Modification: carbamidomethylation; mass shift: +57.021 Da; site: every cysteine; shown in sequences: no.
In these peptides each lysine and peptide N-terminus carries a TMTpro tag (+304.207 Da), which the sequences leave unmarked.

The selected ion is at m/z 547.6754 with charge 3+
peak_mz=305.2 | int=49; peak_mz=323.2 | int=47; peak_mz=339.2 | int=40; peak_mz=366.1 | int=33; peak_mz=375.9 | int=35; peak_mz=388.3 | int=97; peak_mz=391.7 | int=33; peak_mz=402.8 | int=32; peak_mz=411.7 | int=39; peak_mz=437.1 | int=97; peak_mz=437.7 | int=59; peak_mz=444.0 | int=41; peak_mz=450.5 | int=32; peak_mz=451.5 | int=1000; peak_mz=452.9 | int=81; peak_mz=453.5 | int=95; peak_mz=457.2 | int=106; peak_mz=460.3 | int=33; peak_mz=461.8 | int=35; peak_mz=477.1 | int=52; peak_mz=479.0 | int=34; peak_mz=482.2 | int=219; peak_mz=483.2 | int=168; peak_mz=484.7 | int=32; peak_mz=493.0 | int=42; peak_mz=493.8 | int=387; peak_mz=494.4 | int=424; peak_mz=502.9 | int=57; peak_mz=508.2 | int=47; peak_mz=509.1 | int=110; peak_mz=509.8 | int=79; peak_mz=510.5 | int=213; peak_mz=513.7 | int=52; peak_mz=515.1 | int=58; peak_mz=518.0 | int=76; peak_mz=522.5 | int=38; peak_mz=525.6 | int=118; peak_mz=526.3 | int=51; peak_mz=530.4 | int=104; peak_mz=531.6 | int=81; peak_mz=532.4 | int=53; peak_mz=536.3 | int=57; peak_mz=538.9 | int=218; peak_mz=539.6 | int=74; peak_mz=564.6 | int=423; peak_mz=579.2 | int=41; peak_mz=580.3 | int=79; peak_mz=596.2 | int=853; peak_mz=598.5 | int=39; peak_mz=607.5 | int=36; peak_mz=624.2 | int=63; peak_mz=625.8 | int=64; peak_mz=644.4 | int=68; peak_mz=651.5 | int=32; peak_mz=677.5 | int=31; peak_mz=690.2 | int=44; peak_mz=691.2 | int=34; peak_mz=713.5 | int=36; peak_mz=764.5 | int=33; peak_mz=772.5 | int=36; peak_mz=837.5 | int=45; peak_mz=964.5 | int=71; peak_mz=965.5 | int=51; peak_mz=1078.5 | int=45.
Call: LLLCCLLK
Confidence in the match: firm, 99%
PTMs: only the fixed ones
Mass error: +1.8 ppm
Explained intensity: 35%
Bond coverage: 4 of 7
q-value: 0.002
Neutral mass: 1640.004 Da
Stretches of unproven order: L1-C4
Identified fragments: y1 = 451.5, b7^2 = 596.2, y2 = 564.6, b6-H2O^2 = 530.4, y4 = 837.5, y3 = 677.5

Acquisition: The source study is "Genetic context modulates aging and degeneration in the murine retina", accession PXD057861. Sample source (organism): Mus musculus. Cleavage enzyme: trypsin. Acquisition: CID on Orbitrap Eclipse. Fragment tolerance: 0.5 m/z.